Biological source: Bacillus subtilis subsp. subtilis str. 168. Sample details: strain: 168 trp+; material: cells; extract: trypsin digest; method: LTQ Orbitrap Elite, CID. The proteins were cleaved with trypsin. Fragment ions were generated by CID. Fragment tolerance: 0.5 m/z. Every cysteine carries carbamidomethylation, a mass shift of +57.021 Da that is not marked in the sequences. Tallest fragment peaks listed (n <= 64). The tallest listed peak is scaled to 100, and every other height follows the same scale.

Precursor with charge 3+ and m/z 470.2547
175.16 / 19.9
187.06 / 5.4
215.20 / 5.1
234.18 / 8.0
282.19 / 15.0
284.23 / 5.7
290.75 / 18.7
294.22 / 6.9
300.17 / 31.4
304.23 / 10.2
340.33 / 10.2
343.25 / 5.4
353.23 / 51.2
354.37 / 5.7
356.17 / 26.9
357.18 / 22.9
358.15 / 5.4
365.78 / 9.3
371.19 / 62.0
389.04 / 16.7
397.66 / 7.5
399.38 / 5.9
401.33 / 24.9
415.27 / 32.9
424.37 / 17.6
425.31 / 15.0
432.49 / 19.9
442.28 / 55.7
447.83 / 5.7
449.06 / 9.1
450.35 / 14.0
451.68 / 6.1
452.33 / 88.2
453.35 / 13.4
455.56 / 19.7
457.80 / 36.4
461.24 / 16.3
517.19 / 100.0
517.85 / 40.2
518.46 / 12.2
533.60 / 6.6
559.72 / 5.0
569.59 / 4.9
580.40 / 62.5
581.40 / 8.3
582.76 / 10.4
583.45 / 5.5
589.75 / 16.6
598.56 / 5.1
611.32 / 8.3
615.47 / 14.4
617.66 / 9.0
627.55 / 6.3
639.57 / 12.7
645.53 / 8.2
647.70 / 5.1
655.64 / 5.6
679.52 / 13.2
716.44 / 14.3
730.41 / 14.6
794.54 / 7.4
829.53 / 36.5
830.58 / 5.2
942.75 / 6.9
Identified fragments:
m/z 175.16: y1 +R
m/z 304.23: y2 +E
m/z 234.18: y3^2+ +Y
m/z 580.40: y4 +L
m/z 290.75: y4^2+
m/z 679.52: y5 +V
m/z 340.33: y5^2+
m/z 794.54: y6 +D
m/z 397.66: y6^2+
m/z 639.57: y10^2+
m/z 615.47: b5
m/z 730.41: b6 +D
m/z 365.78: b6^2+
m/z 829.53: b7 +V
m/z 415.27: b7^2+
m/z 371.19: b3-H2O
m/z 581.40: y4 iso1
m/z 830.58: b7 iso1
ID: MKELIDVLYER (0.99)
Error: -0.6 ppm | Backbone bonds with an ion: 7 of 10 | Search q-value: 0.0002 | Protein match: Carboxypeptidase 1 (ypwA, P50848) | Position in protein: 63-73 | Neutral mass: 1407.742 Da